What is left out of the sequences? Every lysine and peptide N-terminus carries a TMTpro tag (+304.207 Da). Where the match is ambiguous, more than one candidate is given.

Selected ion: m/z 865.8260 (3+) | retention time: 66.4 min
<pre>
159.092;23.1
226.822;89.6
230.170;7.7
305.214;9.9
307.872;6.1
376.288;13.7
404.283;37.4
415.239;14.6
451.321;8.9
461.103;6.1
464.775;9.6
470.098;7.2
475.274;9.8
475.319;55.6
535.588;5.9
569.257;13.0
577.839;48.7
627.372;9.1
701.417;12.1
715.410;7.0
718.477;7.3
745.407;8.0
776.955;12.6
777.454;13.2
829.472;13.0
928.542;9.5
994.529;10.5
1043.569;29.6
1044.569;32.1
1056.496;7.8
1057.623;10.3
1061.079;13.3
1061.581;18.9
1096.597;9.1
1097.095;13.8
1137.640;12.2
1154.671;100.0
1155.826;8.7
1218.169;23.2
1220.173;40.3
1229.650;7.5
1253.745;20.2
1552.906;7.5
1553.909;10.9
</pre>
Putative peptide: VAPEQVDWIVPHQANKR (very high)
Theoretical neutral mass: 2594.4578 Da
Mass error: -0.6 ppm
Cleavages seen: 10 of 16
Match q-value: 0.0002
Observed mass: 2594.456 Da
Residues the ladder does not order: P3-E4, H12-R17
Fragment assignments:
159.092: immonium W
305.214: whole tag
376.288: a1
404.283: b1
475.319: b2
569.257: internal PEQVD
577.839: y7(2+)
627.372: y8(2+)
701.417: b4
776.955: y10(2+)
777.454: y10(2+) 13C
829.472: b5
928.542: b6
1043.569: b7
1044.569: b7 13C
1057.623: y6
1061.079: y15(2+)
1061.581: y15(2+) 13C
1096.597: y16(2+)
1097.095: y16(2+) 13C
1137.640: y7-NH3
1154.671: y7
1229.650: b8
1253.745: y8
1552.906: y10
1553.909: y10 13C

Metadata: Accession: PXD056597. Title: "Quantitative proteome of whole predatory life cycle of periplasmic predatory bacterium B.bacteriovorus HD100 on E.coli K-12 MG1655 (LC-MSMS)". Sample origin: Bdellovibrio bacteriovorus HD100. The sample: strain: HD100 and K-12 MG1655; material: cell pellet; genotype: wild type; medium: Ca/HEPES buffer. Proteolysis: trypsin. The instrument in this experiment was Orbitrap Fusion Lumos.